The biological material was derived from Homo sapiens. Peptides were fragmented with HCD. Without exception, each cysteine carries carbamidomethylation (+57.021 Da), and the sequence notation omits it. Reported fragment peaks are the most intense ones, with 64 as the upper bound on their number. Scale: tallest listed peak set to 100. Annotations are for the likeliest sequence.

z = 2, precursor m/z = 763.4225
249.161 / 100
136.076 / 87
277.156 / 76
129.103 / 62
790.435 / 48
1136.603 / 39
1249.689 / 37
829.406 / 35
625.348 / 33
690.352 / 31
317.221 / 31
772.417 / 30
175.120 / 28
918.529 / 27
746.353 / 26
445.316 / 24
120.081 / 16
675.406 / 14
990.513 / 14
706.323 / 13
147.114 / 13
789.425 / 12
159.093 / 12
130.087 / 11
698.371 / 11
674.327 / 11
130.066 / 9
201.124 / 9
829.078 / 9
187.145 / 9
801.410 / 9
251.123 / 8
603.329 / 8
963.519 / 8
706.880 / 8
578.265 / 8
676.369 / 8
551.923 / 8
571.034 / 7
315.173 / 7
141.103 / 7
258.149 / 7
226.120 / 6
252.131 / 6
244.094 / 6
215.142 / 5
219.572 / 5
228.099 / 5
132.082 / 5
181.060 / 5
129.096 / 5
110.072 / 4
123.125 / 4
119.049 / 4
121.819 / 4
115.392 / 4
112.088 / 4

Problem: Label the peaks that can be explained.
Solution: {"147.11": "y1", "317.22": "y3", "445.32": "y4", "675.41": "y6", "790.44": "y7", "918.53": "y8", "1136.60": "y10", "1249.69": "y11", "625.35": "y11(2+)", "706.88": "y12(2+)", "277.16": "b2", "129.10": "y1-H2O", "130.09": "y1-NH3", "772.42": "y7-H2O", "698.37": "y12-NH3(2+)", "249.16": "a2", "201.12": "int(LS)", "258.15": "int(EK)", "136.08": "Imm-Y"}

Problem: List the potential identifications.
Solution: LYLSMKDTEKGIK
Estimated confidence: near certain, 99%
Lower-ranked matches: none